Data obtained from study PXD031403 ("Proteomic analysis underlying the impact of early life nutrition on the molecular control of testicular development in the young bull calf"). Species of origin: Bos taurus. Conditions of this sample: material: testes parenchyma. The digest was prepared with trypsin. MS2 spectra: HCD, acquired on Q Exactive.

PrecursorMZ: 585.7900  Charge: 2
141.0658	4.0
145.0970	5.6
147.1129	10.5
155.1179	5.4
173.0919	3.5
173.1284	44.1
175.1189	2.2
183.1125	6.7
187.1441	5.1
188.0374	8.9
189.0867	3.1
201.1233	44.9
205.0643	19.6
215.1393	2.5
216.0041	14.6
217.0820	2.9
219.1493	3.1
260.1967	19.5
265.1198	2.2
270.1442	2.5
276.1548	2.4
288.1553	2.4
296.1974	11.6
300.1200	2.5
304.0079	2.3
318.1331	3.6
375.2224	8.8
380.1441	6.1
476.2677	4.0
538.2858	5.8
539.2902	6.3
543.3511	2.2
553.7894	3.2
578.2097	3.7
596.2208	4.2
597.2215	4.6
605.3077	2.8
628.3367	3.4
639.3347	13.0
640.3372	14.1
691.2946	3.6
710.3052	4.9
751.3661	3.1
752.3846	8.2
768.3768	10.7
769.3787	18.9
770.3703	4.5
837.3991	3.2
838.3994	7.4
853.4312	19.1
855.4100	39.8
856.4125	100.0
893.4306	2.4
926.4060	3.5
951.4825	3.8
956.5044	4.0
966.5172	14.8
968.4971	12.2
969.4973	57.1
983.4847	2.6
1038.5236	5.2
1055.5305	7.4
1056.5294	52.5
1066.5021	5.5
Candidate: GM(ox)ITFESLEK
Probability: 0.90
Modified residues: oxidation on M2 | Molecular formula: C51H83N11O18S | Monoisotopic mass: 1169.5638 Da | Mass error: +1.4 ppm | Explained intensity: 12% | Bond coverage: 7 of 9 | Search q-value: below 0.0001
Interpreted peaks:
b2	205.06
y7	853.43
y8	966.52
y1	147.11
y6	752.38
b2-CH4SO	141.07
y4	476.27
prec-CH4SO++	553.79
y5	605.31
y2	276.15
Likely interfering peptide: LSISETYDLK/2 at m/z 584.81, with b2 201.12, y2 260.20, y3 375.22, y4 538.29, y5 639.33, y6 768.38, y7 855.41, y8 968.50, y9 1055.53